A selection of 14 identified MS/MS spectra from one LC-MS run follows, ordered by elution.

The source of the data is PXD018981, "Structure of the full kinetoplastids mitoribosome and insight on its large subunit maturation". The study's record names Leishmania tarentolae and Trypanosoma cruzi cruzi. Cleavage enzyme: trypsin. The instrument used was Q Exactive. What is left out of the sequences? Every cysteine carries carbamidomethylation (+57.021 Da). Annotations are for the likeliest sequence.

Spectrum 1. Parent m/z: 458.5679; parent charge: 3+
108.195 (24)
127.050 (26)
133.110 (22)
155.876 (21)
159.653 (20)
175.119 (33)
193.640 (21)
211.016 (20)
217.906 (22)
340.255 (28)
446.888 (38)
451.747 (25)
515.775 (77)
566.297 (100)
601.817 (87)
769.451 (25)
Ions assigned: y1 +R 175.119, y7²⁺ 451.747, y8²⁺ +Q 515.775, y9²⁺ +T 566.297, y10²⁺ +A 601.817
Match: GNATQSRNELQR
Estimated probability: 90%
Lower-ranked matches: none found
Calculated monoisotopic mass: 1372.6807 Da; Precursor error: +0.8 ppm; Backbone bonds with an ion: 5 of 11; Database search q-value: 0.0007; Precursor neutral mass: 1372.682 Da

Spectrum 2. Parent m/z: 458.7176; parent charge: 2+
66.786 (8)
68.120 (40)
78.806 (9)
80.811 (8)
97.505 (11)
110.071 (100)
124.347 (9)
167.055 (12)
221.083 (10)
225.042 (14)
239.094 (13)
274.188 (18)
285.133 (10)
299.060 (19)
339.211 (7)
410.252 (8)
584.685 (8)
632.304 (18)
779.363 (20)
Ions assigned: y2 +VR 274.188, y5 +DNE 632.304, y6 +F 779.363, b2 +HF 285.133, imm H 110.071
Match: HFDNEVR
Estimated probability: 95%
Lower-ranked matches: none found
Calculated monoisotopic mass: 915.4199 Da; Precursor error: +0.8 ppm; Backbone bonds with an ion: 3 of 6; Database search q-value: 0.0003; Precursor neutral mass: 915.421 Da

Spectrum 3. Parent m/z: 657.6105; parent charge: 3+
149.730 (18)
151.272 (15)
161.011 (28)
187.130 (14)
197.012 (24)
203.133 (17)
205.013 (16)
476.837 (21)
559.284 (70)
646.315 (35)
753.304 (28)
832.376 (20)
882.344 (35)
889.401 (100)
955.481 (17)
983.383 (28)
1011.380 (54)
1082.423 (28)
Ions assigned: y5 559.284, y6 +S 646.315, y8 +GE 832.376, y9 +G 889.401, b6 753.304, b7 +E 882.344, b8 +E 1011.380, b9 +A 1082.423, a8 983.383
Match: RYCSGEEEAGGESPAESR
Estimated probability: 90%
Lower-ranked matches: none found
Calculated monoisotopic mass: 1969.8072 Da; Precursor error: +1.3 ppm; Backbone bonds with an ion: 7 of 17; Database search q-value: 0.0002; Species: Trypanosoma cruzi; Precursor neutral mass: 1969.810 Da

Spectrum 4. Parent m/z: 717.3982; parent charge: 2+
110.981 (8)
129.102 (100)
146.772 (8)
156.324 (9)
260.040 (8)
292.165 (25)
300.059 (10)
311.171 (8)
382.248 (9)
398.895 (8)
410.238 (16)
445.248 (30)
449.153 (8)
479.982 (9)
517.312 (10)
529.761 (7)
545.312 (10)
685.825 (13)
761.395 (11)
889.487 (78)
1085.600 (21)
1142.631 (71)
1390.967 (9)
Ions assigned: y7 889.487, y7²⁺ 445.248, y9 +PV 1085.600, y10 +G 1142.631, b2 +YK 292.165, b5 +GPV 545.312, y1-H2O 129.102, a5 517.312
Match: YKGPVPPQYTRK
Estimated probability: 90%
Lower-ranked matches: none found
Calculated monoisotopic mass: 1432.7827 Da; Precursor error: -0.6 ppm; Backbone bonds with an ion: 3 of 11; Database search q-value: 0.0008; Species: Trypanosoma cruzi; Precursor neutral mass: 1432.782 Da

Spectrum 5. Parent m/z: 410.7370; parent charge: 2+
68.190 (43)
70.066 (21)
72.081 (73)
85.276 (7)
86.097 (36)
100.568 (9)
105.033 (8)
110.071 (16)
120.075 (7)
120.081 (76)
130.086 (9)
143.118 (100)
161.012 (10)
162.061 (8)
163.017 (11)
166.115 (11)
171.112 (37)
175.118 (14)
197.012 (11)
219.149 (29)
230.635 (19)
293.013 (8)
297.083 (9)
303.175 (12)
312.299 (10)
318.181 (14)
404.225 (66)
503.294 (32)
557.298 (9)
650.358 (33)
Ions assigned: y1 +R 175.118, y3 +GA 303.175, y4 +T 404.225, y5 +V 503.294, y6 +F 650.358, b2 +AV 171.112, b3 +F 318.181, b6-H2O 557.298, a2 143.118, imm V 72.081, imm F 120.081
Match: AVFVTGAR
Estimated probability: 99%
Lower-ranked matches: none found
Calculated monoisotopic mass: 819.4603 Da; Precursor error: -1.0 ppm; Backbone bonds with an ion: 5 of 7; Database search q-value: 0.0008; Precursor neutral mass: 819.459 Da

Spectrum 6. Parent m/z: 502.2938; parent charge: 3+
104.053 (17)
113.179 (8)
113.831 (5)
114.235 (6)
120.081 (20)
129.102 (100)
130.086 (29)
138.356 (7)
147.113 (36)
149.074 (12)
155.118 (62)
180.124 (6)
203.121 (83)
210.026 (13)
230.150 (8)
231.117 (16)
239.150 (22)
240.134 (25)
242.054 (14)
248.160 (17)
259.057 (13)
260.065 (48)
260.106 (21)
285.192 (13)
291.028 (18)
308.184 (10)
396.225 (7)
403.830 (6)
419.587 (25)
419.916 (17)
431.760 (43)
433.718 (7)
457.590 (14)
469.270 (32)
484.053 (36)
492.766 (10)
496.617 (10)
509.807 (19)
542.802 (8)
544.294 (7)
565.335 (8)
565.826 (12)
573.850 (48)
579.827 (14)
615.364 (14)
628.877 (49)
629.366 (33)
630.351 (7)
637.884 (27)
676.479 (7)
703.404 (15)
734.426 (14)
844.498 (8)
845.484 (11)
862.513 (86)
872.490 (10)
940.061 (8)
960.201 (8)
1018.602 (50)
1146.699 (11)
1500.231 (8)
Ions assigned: y1 +K 147.113, y2 +T 248.160, y7 862.513, y7²⁺ 431.760, y9 +GV 1018.602, y9²⁺ 509.807, y10 +K 1146.699, y10²⁺ 573.850, y11²⁺ +Q 637.884, y12²⁺ +M 703.404, y12³⁺ 469.270, b2 +VM 231.117, b5 +QKG 544.294, b10²⁺ 579.827, b11²⁺ +V 629.366, y1-H2O 129.102, y1-NH3 130.086, y2-H2O 230.150, y7-H2O 844.498, y7-NH3 845.484, y10-NH3²⁺ 565.335, y11-H2O²⁺ 628.877, a2 203.121, p-NH3³⁺ 496.617, int(MQ) 260.106, int(KGV) 285.192, int(PVRYV) 615.364, imm M 104.053
Match: VMQKGVPVRYVTK
Estimated probability: 99%
Lower-ranked matches: none found
Calculated monoisotopic mass: 1503.8596 Da; Precursor error: +0.0 ppm; Backbone bonds with an ion: 9 of 12; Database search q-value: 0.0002; Precursor neutral mass: 1503.860 Da

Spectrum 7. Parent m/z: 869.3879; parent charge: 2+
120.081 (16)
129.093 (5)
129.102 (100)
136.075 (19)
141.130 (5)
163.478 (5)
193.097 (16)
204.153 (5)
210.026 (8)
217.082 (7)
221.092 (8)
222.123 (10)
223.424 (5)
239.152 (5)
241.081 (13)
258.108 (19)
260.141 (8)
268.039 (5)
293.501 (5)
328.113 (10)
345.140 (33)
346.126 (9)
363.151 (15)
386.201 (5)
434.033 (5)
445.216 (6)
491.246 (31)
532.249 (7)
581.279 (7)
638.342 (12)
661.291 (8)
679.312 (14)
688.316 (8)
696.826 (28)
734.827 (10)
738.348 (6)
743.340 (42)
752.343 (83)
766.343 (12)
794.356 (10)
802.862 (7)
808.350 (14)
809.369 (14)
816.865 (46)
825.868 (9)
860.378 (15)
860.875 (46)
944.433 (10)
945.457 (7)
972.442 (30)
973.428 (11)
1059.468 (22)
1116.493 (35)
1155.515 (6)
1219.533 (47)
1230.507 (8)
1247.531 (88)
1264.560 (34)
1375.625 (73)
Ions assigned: y3 +QES 363.151, y4 +K 491.246, y6 +GM 679.312, y7 +S 766.343, b2 +GY 221.092, b5 +FGR 581.279, b7 +NN 809.369, b8 +Y 972.442, b9 +S 1059.468, b10 +G 1116.493, b11 +M 1247.531, b12 +K 1375.625, b12²⁺ 688.316, b13²⁺ +Q 752.343, b14²⁺ +E 816.865, y2-H2O 217.082, y3-H2O 345.140, y3-NH3 346.126, y6-H2O 661.291, b11-NH3 1230.507, b13-H2O²⁺ 743.340, b14-NH3²⁺ 808.350, a2 193.097, a11 1219.533, p-H2O²⁺ 860.378, p-NH3²⁺ 860.875, int(QE) 258.108, int(MK) 260.141, int(KQE) 386.201, imm F 120.081, imm Y 136.075
Match: GYFGRNNYSGMKQES
Estimated probability: 99%
Lower-ranked matches: none found
Calculated monoisotopic mass: 1736.7577 Da; Precursor error: +2.1 ppm; Backbone bonds with an ion: 10 of 14; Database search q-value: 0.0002; Species: Trypanosoma cruzi; Precursor neutral mass: 1736.761 Da

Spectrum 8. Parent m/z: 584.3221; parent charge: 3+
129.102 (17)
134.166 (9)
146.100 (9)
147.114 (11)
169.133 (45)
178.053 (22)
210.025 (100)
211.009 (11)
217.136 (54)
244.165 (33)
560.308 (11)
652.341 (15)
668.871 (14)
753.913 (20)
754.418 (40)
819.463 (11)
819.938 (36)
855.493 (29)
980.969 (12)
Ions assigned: y1 +K 147.114, y2 +P 244.165, y5 +SQT 560.308, y8 +PVV 855.493, y12²⁺ 668.871, y14²⁺ +GL 753.913, y1-H2O 129.102, a2 217.136
Match: IMGLDTHKPVVSQTPK
Estimated probability: 90%
Lower-ranked matches: none found
Calculated monoisotopic mass: 1749.9447 Da; Precursor error: -0.2 ppm; Backbone bonds with an ion: 6 of 15; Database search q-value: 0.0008; Species: Trypanosoma cruzi; Precursor neutral mass: 1749.944 Da

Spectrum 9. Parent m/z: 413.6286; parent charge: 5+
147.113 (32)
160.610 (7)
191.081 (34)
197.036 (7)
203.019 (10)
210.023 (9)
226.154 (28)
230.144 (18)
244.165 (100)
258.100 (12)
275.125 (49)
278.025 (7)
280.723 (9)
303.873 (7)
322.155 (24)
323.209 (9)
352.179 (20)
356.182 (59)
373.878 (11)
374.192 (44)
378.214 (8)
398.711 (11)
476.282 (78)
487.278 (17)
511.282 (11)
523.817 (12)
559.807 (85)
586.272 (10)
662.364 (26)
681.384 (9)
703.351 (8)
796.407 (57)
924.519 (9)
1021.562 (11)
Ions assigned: y1 +K 147.113, y2 +P 244.165, y11²⁺ 681.384, b2 +HH 275.125, b3 +V 374.192, b4 +L 487.278, b6 +TD 703.351, b6²⁺ 352.179, y2-H2O 226.154, y8-H2O 1021.562, y8-H2O²⁺ 511.282, b3-H2O 356.182, int(PPK) 323.209, int(QWRD) 586.272, int(PIQWRD) 796.407
Match: HHVLTDPPKPIQWRDPK
Estimated probability: 90%
Lower-ranked matches: none found
Calculated monoisotopic mass: 2063.1065 Da; Precursor error: +0.1 ppm; Backbone bonds with an ion: 6 of 16; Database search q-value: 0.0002; Precursor neutral mass: 2063.107 Da

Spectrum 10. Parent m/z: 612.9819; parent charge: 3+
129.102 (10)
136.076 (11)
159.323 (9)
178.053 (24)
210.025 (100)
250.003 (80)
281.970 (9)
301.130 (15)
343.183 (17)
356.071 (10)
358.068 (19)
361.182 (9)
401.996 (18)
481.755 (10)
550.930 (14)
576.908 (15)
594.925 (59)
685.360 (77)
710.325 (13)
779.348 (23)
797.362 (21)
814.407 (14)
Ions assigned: y3 +EGR 361.182, y6 +PNI 685.360, y6²⁺ 343.183, y7 +E 814.407, b2 +HY 301.130, b5 +YVF 710.325, b6 +S 797.362, b6-H2O 779.348, imm Y 136.076
Match: HYYVFSILEPNIEGR
Estimated probability: 90%
Lower-ranked matches: none found
Calculated monoisotopic mass: 1835.9206 Da; Precursor error: +1.8 ppm; Backbone bonds with an ion: 6 of 14; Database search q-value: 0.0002; Precursor neutral mass: 1835.924 Da

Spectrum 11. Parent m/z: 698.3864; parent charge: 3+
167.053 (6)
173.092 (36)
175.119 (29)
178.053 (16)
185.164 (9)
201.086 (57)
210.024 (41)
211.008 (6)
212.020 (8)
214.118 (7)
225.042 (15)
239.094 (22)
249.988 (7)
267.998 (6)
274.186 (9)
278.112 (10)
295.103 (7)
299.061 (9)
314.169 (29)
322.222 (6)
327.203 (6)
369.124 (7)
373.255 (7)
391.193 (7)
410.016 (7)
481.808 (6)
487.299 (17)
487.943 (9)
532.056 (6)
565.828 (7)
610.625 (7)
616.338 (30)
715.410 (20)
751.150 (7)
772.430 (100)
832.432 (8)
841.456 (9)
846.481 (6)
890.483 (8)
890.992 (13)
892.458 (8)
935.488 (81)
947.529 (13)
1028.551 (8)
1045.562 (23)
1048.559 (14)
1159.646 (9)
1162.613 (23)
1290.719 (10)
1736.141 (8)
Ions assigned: y1 +R 175.119, y2 +V 274.186, y3 +V 373.255, y4 +N 487.299, y5 +E 616.338, y6 +V 715.410, y7 +G 772.430, y8 +Y 935.488, y9 +I 1048.559, y10 +N 1162.613, y11 +K 1290.719, y15²⁺ 890.483, b2 +AE 201.086, b3 +L 314.169, b9 1045.562, y14-NH3²⁺ 832.432, b9-NH3 1028.551, a2 173.092, int(VN) 214.118, int(NY) 278.112, int(LVN) 327.203, int(NYL) 391.193, y15²⁺ isotope 890.992
Match: AELVNYLKNIYGVENVVR
Estimated probability: 99%
Lower-ranked matches: none found
Calculated monoisotopic mass: 2092.1317 Da; Precursor error: +2.7 ppm; Backbone bonds with an ion: 13 of 17; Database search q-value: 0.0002; Precursor neutral mass: 2092.137 Da

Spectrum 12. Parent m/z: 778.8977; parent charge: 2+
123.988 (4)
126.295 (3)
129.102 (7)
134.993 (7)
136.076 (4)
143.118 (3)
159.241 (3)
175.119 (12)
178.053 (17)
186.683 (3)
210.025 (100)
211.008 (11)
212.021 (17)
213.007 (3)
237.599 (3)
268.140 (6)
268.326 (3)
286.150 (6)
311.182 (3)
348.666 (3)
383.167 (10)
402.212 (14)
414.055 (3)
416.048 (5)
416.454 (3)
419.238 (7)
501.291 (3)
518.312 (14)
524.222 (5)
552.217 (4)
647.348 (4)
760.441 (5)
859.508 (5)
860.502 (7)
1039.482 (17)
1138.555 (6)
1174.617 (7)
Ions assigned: y1 +R 175.119, y3 +PF 419.238, y4 +V 518.312, y5 +E 647.348, y6 +I 760.441, y7 +V 859.508, y9 +WE 1174.617, b2 +(pyro)-QR 268.140, b3 +D 383.167, b8 1039.482, b9 +V 1138.555, y3-NH3 402.212, b4-NH3 552.217
Match: (pyro)-QRDWEVIEVPFR
Estimated probability: 99%
Lower-ranked matches: none found
Calculated monoisotopic mass: 1555.7783 Da; Precursor error: +1.6 ppm; Backbone bonds with an ion: 8 of 11; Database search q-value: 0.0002; Precursor neutral mass: 1555.781 Da

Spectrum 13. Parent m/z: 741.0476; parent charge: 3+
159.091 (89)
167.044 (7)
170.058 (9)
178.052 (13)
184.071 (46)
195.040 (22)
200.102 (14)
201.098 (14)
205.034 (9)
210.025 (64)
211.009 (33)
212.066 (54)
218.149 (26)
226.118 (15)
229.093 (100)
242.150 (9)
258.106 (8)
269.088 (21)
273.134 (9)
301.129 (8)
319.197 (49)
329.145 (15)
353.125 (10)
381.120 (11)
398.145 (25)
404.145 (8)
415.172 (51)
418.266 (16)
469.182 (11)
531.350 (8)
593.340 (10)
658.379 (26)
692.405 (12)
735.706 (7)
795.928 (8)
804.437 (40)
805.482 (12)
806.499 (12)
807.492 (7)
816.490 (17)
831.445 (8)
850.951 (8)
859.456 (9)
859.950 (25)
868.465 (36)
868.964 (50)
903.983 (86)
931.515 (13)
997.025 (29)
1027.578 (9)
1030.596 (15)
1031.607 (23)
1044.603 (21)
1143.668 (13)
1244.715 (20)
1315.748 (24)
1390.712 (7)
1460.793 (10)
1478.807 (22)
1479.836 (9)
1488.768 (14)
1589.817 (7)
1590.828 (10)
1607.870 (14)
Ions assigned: y2 +AK 218.149, y3 +T 319.197, y4 +V 418.266, y5 +I 531.350, y7 +RE 816.490, y8 +D 931.515, y9 +I 1044.603, y10 +V 1143.668, y11 +T 1244.715, y12 +A 1315.748, y12²⁺ 658.379, y13 +Y 1478.807, y14 +E 1607.870, y14²⁺ 804.437, y15²⁺ +Q 868.465, y16²⁺ +A 903.983, y17²⁺ +W 997.025, b2 +NN 229.093, b3 +W 415.172, y9-NH3 1027.578, y13-H2O 1460.793, y14-NH3 1590.828, y14-NH3²⁺ 795.928, y15-H2O²⁺ 859.456, y15-NH3²⁺ 859.950, b2-NH3 212.066, b3-NH3 398.145, b4-NH3 469.182, a2 201.098, int(AQ) 200.102, int(QE) 258.106, int(NW-CO) 273.134, int(NW) 301.129, int(AQE) 329.145, imm W 159.091, y15²⁺ isotope 868.964
Match: NNWAQEYATVIDREIVTAK
Estimated probability: 99%
Lower-ranked matches: none found
Calculated monoisotopic mass: 2220.1175 Da; Precursor error: +1.6 ppm; Backbone bonds with an ion: 15 of 18; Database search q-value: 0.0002; Precursor neutral mass: 2220.121 Da

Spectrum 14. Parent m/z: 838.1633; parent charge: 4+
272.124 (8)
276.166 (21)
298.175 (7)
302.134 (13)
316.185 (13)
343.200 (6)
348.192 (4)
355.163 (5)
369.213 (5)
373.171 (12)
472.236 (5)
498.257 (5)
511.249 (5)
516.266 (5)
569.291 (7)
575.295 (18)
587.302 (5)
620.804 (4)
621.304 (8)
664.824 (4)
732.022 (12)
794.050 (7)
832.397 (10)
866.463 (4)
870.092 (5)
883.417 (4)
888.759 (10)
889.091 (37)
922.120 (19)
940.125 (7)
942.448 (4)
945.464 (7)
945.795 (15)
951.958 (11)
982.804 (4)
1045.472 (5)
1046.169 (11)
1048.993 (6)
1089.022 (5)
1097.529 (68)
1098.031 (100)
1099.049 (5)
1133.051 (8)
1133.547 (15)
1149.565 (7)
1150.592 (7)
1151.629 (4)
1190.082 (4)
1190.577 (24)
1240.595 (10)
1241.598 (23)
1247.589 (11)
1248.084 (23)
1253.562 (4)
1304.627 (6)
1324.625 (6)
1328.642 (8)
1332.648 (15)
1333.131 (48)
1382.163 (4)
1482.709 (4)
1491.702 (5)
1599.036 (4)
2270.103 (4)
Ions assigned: y2 +TR 276.166, y9 1149.565, y9²⁺ 575.295, y15²⁺ 951.958, y17²⁺ +GH 1048.993, y18²⁺ +P 1097.529, y18³⁺ 732.022, y19²⁺ +A 1133.051, y20²⁺ +N 1190.082, y21²⁺ +D 1247.589, y23²⁺ +GL 1332.648, y23³⁺ 888.759, y24²⁺ +V 1382.163, y25³⁺ +A 945.464, b3 +TIT 316.185, b5 +AE 516.266, b6 +A 587.302, y18-NH3²⁺ 1089.022, b3-H2O 298.175, b4-H2O 369.213, b5-H2O 498.257, b6-H2O 569.291, int(AEA) 272.124, int(TAE) 302.134, int(TAEA) 373.171, y25³⁺ isotope 945.795, y18²⁺ isotope 1098.031, y19²⁺ isotope 1133.547, y21²⁺ isotope 1248.084
Match: TITAEAVGLDNAPGHYTNFLDWMGRLTETR
Estimated probability: 90%
Lower-ranked matches: none found
Calculated monoisotopic mass: 3348.6197 Da; Precursor error: +1.3 ppm; Backbone bonds with an ion: 12 of 29; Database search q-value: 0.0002; Precursor neutral mass: 3348.624 Da